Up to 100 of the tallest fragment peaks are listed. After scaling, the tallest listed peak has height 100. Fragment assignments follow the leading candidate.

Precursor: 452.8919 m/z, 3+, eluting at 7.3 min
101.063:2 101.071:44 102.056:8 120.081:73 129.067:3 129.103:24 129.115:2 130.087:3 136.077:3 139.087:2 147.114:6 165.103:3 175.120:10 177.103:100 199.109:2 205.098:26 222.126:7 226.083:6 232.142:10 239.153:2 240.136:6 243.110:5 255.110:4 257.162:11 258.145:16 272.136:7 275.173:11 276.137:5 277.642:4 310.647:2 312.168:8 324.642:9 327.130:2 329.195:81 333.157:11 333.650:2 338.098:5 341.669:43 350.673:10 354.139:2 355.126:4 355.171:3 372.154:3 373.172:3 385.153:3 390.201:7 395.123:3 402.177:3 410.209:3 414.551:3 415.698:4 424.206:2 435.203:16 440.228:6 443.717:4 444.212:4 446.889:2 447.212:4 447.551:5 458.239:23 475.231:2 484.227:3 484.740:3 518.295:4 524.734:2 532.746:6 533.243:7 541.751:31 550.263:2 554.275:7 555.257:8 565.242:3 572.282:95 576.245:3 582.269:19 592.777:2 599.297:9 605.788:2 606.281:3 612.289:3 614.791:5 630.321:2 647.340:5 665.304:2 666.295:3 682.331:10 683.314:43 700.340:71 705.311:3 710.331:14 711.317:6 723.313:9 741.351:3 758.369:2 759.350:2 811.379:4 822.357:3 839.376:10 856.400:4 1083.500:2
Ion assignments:
* 101.071 = Q immonium
* 102.056 = E immonium
* 120.081 = F immonium
* 129.103 = y1-H2O+
* 129.115 = R immonium
* 130.087 = y1-NH3+
* 136.077 = Y immonium
* 147.114 = y1+
* 255.110 = b2-NH3+
* 257.162 = y2-H2O+
* 258.145 = y2-NH3+
* 272.136 = b2+
* 275.173 = y2+
* 373.172 = y3-NH3+
* 390.201 = y3+
* 414.551 = y9+++
* 435.203 = b3+
* 446.889 = precursor-H2O+++
* 447.212 = precursor-NH3+++
* 447.551 = precursor-NH3+++ isotope
* 475.231 = b7-H2O++
* 518.295 = y4+
* 532.746 = b8-H2O++
* 533.243 = b8-NH3++
* 541.751 = b8++
* 554.275 = a4+
* 565.242 = b4-NH3+
* 582.269 = b4+
* 605.788 = b9++
* 630.321 = y5-NH3+
* 647.340 = y5+
* 682.331 = a5+
* 710.331 = b5+
* 758.369 = y6-NH3+
* 811.379 = a6+
* 822.357 = b6-NH3+
* 839.376 = b6+
Potential peptides:
1. DRYFQEKDQK - 99%
Mods: none
Formula: C59H89N17O20
Backbone bonds with an ion: 9 of 9
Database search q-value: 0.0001
Organism: Acididesulfobacillus acetoxydans
Precursor neutral mass: 1355.654 Da
Order taken from the database: none
Another precursor seems to contribute: GFQNEPGR (2+), giving y1+ 175.120, b2+ 205.098, y2+ 232.142, y3+ 329.195, b3+ 333.157, y4+ 458.239, y5+ 572.282, b5+ 576.245, y6+ 700.340

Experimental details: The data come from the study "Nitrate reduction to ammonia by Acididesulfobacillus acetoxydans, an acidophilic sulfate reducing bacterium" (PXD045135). The sample originates from Acididesulfobacillus acetoxydans. The protein sample was treated with trypsin for digestion. Fragmentation by HCD; spectra measured on Orbitrap Exploris 480.